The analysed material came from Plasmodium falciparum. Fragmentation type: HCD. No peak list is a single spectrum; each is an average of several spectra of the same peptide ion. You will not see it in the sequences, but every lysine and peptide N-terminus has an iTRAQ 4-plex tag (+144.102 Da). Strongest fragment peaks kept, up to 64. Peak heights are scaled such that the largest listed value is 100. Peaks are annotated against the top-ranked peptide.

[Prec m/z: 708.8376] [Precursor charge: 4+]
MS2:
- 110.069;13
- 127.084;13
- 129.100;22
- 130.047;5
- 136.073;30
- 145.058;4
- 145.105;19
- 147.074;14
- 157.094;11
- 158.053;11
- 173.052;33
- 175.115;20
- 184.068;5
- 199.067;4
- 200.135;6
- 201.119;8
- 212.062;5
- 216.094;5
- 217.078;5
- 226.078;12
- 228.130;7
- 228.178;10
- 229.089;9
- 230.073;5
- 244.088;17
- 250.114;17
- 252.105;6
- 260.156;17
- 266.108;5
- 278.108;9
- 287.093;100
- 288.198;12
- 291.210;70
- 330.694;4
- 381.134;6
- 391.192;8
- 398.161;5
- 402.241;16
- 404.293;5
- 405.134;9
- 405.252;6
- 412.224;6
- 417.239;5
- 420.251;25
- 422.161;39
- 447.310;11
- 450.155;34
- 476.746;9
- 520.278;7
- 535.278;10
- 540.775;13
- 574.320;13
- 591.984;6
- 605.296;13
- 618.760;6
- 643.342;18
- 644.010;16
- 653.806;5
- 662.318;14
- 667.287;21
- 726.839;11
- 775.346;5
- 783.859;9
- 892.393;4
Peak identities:
136.07,immonium Y
145.11,cleaved tag
291.21,y1
330.69,b3++
402.24,y2-H2O
412.22,b4++
420.25,y2
476.75,b5++
535.28,y3
540.78,b6++
605.30,b7++
653.81,b8-NH3++
662.32,b8++
726.84,b9++
775.35,b10-NH3++
783.86,b10++
892.39,y6
What it could be:
#1 NKEYEQENENFNINNEDEK (prob. 99%)
Share of listed intensity explained: 30%
Backbone bonds with an ion: 12 of 18